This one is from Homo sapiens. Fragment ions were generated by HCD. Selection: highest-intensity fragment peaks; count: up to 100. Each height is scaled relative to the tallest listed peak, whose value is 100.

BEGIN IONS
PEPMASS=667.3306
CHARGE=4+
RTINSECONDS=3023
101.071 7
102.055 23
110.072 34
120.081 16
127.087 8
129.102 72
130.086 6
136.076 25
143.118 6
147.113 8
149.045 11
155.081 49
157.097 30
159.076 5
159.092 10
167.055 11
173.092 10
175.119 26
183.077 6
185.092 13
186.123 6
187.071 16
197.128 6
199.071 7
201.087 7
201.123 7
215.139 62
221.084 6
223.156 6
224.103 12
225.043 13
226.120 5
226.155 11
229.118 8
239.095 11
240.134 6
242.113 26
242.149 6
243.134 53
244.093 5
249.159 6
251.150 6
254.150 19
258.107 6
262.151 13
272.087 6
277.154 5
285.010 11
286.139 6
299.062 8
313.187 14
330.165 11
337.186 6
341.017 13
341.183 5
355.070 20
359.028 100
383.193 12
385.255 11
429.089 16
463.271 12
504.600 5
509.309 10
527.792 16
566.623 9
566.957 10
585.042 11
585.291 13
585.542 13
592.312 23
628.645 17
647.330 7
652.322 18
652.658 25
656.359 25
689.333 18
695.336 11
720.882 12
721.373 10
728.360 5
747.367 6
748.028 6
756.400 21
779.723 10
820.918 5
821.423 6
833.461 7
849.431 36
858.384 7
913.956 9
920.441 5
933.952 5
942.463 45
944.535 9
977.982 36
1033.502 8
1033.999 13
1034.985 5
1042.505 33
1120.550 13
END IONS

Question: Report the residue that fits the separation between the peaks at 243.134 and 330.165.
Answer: A difference of 87.031 is observed; it matches serine (S), residue mass 87.032.

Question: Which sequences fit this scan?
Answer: LESPGVEAGEGEAEKEEAGAQGRPLR
Confidence in the match: 0.99

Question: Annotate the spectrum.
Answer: imm(Q) (101.071); imm(E) (102.055); y1 (175.119); a2 (215.139); internal SPG-H2O (224.103); internal SPG (242.113); b2 (243.134); internal GEG (244.093); internal PGV (254.150); internal EAG (258.107); internal GVE (286.139); b3 (330.165); internal SPGV (341.183); internal PGVE (383.193); y3 (385.255); y9^2+ (463.271); y14^3+ (504.600); y10^2+ (527.792); y16^3+ (566.623); y16^3+ 13C (566.957); y23^4+ (585.042); y23^4+ 13C (585.291); y23^4+ 13C2 (585.542); y11^2+ (592.312); y18^3+ (628.645); y19^3+ (652.322); y19^3+ 13C (652.658); y12^2+ (656.359); y20^3+ (695.336); y13^2+ (720.882); y21^3+ (728.360); y22^3+ (747.367); y14^2+ (756.400); y23^3+ (779.723); y15^2+ (820.918); y15^2+ 13C (821.423); y16^2+ (849.431); y17^2+ (913.956); y18-NH3^2+ (933.952); y18^2+ (942.463); y19^2+ (977.982); y20-H2O^2+ (1033.502); y20-NH3^2+ (1033.999); y20^2+ (1042.505); y22^2+ (1120.550)